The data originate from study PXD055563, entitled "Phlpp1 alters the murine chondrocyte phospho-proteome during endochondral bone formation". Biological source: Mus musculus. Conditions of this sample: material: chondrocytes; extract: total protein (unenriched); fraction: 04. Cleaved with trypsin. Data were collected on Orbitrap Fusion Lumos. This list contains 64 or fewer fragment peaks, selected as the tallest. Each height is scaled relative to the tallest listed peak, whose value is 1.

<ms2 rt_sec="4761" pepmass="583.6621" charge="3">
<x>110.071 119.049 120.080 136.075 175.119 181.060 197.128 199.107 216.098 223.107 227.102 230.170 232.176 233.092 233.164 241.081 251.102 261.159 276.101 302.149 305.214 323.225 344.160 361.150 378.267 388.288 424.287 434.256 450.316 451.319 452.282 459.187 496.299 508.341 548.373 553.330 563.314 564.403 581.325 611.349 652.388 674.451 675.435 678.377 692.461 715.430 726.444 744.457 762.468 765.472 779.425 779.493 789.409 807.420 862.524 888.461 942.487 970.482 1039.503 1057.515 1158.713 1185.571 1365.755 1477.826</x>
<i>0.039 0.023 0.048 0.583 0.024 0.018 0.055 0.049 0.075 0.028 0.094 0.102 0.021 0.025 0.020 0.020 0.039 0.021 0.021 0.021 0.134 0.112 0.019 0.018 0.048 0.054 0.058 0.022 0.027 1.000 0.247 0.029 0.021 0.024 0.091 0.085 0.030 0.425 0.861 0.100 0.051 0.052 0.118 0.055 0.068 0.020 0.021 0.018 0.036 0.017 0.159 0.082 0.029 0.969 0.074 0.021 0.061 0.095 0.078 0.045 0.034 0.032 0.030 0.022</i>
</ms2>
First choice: [TMTpro]-FEPEYSQIK[TMTpro]
ID confidence: 99%
Mods: a TMTpro tag on the N-terminus and a TMTpro tag on K9
Elemental formula: C69[13C]14H127N13[15N]4O23
Mass error: +0.2 ppm
Explained intensity: 82%
Bond coverage: 8 of 8
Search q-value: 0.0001
Protein: La-related protein 1 (Larp1, Q6ZQ58)
Protein positions: 672-680
Taxon: Mus musculus
Observed mass: 1747.964 Da
Fragment matches: immonium F at 120.080, immonium Y at 136.075, internal EP-CO at 199.107, internal SQ at 216.098, internal YS-CO at 223.107, internal EP at 227.102, internal YS-H2O at 233.092, internal YS at 251.102, cleaved tag at 305.214, a1 at 424.287, y1 at 451.319, b1 at 452.282, a2 at 553.330, b2-H2O at 563.314, y2 at 564.403, b2 at 581.325, y3-H2O at 674.451, y3-NH3 at 675.435, b3 at 678.377, y3 at 692.461, y4-NH3 at 762.468, a4 at 779.425, y4 at 779.493, b4-H2O at 789.409, b4 at 807.420, a5 at 942.487, b5 at 970.482, b6-H2O at 1039.503, b6 at 1057.515, b7 at 1185.571